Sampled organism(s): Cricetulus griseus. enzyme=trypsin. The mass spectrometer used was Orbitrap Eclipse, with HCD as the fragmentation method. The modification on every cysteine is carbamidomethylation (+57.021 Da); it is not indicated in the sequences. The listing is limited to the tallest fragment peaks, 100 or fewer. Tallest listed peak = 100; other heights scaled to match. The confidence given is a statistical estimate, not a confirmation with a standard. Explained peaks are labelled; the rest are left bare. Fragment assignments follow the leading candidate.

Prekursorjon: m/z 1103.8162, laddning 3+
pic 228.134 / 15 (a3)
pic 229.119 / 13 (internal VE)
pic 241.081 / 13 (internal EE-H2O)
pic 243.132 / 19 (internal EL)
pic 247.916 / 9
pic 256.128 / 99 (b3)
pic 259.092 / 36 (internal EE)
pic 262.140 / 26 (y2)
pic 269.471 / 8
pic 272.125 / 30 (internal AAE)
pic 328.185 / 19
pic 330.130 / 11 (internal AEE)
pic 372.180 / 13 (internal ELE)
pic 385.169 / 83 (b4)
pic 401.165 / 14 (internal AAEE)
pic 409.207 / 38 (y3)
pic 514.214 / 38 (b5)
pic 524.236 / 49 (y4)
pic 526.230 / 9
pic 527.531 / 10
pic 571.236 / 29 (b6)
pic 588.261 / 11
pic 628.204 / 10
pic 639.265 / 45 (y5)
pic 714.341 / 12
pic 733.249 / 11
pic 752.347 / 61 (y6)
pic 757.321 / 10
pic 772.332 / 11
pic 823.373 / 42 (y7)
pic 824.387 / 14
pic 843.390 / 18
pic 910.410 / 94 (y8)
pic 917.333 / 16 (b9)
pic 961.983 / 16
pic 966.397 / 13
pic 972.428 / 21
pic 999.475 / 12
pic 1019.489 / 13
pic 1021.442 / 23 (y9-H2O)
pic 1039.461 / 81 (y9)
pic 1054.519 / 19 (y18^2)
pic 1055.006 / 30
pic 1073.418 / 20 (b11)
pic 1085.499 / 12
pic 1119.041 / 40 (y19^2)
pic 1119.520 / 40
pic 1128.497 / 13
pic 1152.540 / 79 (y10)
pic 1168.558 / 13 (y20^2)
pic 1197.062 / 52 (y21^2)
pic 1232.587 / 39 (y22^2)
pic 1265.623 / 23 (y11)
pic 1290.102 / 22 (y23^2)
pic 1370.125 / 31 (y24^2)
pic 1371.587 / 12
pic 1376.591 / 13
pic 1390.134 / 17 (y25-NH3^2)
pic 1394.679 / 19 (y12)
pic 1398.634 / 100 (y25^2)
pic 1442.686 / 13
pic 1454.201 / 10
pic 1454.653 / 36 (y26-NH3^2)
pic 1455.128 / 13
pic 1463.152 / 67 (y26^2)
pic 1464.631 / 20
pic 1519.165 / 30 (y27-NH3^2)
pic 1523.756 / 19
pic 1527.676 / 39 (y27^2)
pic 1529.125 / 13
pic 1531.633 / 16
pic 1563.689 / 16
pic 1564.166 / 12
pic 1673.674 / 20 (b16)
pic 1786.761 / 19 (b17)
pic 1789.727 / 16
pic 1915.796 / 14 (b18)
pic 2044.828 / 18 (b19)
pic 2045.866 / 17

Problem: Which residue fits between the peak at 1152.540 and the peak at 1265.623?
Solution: Difference 113.083, in line with leucine or isoleucine (L/I) (residue mass 113.084).

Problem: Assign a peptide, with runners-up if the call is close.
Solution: [Acetyl]-AAAEEGCDAGVEADRELEELLESALDDFDK (very strong, 99%)

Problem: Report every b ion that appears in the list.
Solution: b3, b4, b5, b6, b9, b11, b16, b17, b18 and b19.

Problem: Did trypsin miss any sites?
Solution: Missed cleavage count: 1; located after R15.

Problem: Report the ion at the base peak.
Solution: Assignment for m/z 1398.634: y25^2, i.e. the last 25 residues (GCDAGVEADRELEELLESALDDFDK), charge 2+.

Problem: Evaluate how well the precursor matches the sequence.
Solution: Theory gives m/z 1103.8244; the error is then -7.5 ppm.